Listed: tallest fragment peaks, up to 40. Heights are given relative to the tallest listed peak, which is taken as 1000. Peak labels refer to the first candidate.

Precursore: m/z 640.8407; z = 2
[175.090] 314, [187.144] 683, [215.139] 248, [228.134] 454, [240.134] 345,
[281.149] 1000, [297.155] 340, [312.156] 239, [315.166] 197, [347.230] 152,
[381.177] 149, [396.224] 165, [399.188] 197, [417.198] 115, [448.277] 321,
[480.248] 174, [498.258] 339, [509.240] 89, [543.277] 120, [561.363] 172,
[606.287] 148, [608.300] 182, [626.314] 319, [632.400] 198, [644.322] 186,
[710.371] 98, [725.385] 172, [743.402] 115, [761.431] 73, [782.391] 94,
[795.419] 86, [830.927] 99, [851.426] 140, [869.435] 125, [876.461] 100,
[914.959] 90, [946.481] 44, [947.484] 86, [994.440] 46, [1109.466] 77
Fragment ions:
  281.15 y2+
  228.13 b2+
  315.17 b3+
  543.28 b5+
  644.32 b6+
  297.16 b3-H2O+
  396.22 b4-H2O+
  626.31 b6-H2O+
  725.39 b7-H2O+
  869.44 b9-H2O+
  417.20 internal SVET
Candidates:
#1 VQSVETVGSLYV, 0.99
Chemical formula: C57H93N13O20
Calculated mass: 1279.6660 Da
Precursor error: +0.7 ppm
Backbone bonds with an ion: 5 of 11
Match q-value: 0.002
Protein match: Fibrinogen alpha chain (LOC106578169, A0A1S3N9Y0)
Residues: 209-220
Taxon: Salmo salar
Observed mass: 1279.667 Da
Cleavage: one end was not made by the enzyme

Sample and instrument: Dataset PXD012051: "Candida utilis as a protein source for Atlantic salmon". Sample: Salmo salar. Proteolysis was carried out with trypsin. The experiment used Q Exactive as its mass spectrometer.